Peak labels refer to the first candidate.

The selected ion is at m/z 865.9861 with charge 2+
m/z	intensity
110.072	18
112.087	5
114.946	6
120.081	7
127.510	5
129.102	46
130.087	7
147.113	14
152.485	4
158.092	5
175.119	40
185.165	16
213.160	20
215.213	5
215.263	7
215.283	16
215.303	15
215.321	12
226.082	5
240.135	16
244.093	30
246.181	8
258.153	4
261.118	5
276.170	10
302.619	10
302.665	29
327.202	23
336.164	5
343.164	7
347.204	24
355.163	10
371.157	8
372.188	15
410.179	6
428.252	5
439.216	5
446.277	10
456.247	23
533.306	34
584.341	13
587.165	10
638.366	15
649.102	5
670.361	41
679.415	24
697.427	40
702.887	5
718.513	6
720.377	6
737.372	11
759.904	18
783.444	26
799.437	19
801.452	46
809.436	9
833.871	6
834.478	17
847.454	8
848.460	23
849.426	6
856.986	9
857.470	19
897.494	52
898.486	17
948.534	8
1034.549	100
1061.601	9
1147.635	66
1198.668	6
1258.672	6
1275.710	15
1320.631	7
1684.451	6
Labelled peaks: immonium H (110.07), immonium R-NH3 (112.09), y1-NH3 (158.09), y1 (175.12), a2 (185.17), b2 (213.16), internal-NE-H2O (226.08), internal-NE (244.09), y2-H2O (258.15), y2 (276.17), b3 (327.20), internal-VNE (343.16), y3 (347.20), internal-NEK (372.19), a4 (428.25), b4-NH3 (439.22), y4 (446.28), b4 (456.25), y5 (533.31), b5 (584.34), y11^2+ (638.37), y6 (670.36), b6-H2O (679.42), b6 (697.43), y12^2+ (702.89), y13^2+ (759.90), y7 (783.44), y14^2+ (809.44), b7 (834.48), parent-H2O^2+ (856.99), parent-NH3^2+ (857.47), y8 (897.49), b8 (948.53), y9 (1034.55), b9 (1061.60), y10 (1147.64), b10 (1198.67), y11 (1275.71)
Peptide: LVNEKLHNLHSVATR
Chance of being right: 99%
Mods: none | Theoretical neutral mass: 1729.9588 Da | Matched intensity: 65% | Cleavages seen: 14 of 14 | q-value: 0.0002 | Taxon: Brachypodium distachyon | Neutral mass: 1729.958 Da

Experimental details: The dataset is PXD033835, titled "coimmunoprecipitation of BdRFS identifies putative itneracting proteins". In terms of species, the sample is from Brachypodium distachyon. Recorded for this sample: material: leaf; health: healthy; extract: co-immunoprecipitation eluate, in-gel trypsin digest. Proteins were digested with trypsin. Instrument used: Q Exactive HF. Fragmentation used: HCD.